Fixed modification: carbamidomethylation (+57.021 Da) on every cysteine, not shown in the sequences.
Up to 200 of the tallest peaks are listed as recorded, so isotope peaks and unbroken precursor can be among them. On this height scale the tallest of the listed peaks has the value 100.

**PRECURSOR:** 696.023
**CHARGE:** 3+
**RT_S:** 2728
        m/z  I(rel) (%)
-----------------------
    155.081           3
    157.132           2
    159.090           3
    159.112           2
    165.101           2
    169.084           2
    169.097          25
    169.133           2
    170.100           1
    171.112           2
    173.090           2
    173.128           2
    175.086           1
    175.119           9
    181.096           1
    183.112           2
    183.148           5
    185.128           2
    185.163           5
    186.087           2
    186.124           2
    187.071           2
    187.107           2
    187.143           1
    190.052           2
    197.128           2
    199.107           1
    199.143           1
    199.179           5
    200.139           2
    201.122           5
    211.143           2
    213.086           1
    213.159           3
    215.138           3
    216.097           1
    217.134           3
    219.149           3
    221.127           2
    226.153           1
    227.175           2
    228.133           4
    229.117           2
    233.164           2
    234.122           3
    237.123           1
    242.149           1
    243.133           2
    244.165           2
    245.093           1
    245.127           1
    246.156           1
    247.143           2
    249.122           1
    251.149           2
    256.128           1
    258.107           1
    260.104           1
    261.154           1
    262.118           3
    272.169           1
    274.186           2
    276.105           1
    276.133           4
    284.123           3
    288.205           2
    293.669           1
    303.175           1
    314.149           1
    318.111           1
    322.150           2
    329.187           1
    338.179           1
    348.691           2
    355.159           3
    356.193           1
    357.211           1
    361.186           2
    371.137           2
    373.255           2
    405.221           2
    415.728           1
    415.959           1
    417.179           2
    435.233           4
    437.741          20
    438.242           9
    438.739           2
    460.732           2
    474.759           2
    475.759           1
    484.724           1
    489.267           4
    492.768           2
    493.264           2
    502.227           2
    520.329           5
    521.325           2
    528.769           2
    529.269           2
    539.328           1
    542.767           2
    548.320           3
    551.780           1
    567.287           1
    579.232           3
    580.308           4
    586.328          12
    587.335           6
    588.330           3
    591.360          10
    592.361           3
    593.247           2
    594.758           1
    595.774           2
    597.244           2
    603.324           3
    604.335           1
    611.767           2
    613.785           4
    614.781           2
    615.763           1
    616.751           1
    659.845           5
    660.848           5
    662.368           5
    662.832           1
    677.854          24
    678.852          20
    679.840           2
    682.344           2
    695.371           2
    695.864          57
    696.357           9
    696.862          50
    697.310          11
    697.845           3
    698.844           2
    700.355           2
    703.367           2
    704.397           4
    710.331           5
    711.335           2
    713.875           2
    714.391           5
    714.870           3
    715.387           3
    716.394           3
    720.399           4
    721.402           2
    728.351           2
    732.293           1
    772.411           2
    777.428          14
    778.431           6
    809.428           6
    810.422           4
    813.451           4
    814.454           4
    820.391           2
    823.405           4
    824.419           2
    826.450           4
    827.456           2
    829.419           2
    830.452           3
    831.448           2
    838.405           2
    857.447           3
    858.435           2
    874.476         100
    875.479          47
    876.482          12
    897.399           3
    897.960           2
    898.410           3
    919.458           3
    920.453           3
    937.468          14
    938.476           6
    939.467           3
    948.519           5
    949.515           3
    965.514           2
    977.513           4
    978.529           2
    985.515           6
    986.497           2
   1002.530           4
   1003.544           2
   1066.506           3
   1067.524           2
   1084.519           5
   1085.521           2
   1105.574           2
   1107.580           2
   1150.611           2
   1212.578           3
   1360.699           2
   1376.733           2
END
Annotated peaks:
175.119 y1 +R
274.186 y2 +V
373.255 y3 +V
520.329 y4 +F
591.360 y5 +A
720.399 y6 +E
777.428 y7 +G
874.476 y8 +P
437.741 y8^2
1002.530 y9 +Q
1376.733 y12 +LNF
260.104 b2 +VC
597.244 b5 +PSH(ox)
710.331 b6 +I
823.405 b7 +L
1084.519 b9 +NF
542.767 b9^2
1212.578 b10 +Q
703.367 y6-17
857.447 y8-17
985.515 y9-17
492.768 y9-18^2
493.264 y9-17^2
579.232 b5-18
1066.506 b9-18
155.081 internal-PG
187.071 internal-GE
199.143 internal-VV
199.179 internal-IL-28
200.139 internal-LN-28
219.149 internal-FV-28
227.175 internal-IL
228.133 internal-LN
234.122 internal-NF-28
247.143 internal-FV
258.107 internal-GEA
262.118 internal-NF
276.133 internal-FQ
284.123 internal-PGE
355.159 internal-PGEA
502.227 internal-PGEAF
438.242 y8^2+i
438.739 y8^2+2i
592.361 y5+i
711.335 b6+i
721.402 y6+i
778.431 y7+i
875.479 y8+i
876.482 y8+2i
1085.521 b9+i
Potential peptides:
#1 VCPSH(ox)ILNFQPGEAFVVR, 60%
#2 VCP(ox)SHILNFQPGEAFVVR, 15%
The peaks do not settle the modification site.
Measured neutral mass: 2085.047 Da

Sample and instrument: Sampled organism(s): Nicotiana benthamiana. Enzyme: trypsin. Instrument = Q Exactive; fragmentation = HCD.